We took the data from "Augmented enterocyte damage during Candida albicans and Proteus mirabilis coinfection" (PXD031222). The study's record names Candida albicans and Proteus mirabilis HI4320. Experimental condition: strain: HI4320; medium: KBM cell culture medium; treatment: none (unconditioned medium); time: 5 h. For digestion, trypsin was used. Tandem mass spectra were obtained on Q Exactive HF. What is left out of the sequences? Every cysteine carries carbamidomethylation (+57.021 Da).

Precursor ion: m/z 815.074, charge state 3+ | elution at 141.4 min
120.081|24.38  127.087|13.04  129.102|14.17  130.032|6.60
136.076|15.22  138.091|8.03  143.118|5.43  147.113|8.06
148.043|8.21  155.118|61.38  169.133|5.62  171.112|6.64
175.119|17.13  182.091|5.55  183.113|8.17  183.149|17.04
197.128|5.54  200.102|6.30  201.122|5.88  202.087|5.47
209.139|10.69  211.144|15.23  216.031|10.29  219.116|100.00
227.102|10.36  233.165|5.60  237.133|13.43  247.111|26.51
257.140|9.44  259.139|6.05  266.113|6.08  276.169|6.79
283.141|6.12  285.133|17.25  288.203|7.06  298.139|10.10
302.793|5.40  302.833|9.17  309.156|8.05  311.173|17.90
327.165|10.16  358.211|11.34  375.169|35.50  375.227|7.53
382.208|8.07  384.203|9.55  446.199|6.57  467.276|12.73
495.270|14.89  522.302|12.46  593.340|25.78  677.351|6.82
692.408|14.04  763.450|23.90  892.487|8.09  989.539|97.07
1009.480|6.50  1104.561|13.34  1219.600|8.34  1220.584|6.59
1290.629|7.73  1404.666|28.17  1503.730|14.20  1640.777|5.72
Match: M[Oxidation]VQAPIFHVNADDPEAVAFVTR (0.99)
Modifications: oxidation on M1 | Calculated mass: 2442.2002 Da | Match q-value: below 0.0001 | Species: Proteus mirabilis | Precursor neutral mass: 2442.200 Da | Order taken from the database: M1-V2, P5-F7, F19-V20
Marked peaks:
ion	m/z
imm F	120.081
int AV-CO	143.118
int AV	171.112
y(1)	175.119
b(2)-CH4SO	183.113
int PI-CO	183.149
int QA	200.102
int VT	201.122
int HV-CO	209.139
int PI	211.144
a(2)	219.116
int PE	227.102
int HV	237.133
b(2)	247.111
int FH-CO	257.140
y(2)-NH3	259.139
y(2)	276.169
int FH	285.133
int PEA	298.139
b(3)-CH4SO	311.173
y(3)-NH3	358.211
b(3)	375.169
b(4)-CH4SO	382.208
int FHV	384.203
b(4)	446.199
y(9)++	495.270
y(4)	522.302
y(5)	593.340
y(6)	692.408
y(7)	763.450
y(8)	892.487
y(9)	989.539
y(10)	1104.561
y(11)	1219.600
y(12)	1290.629
y(13)	1404.666
y(14)	1503.730
y(15)	1640.777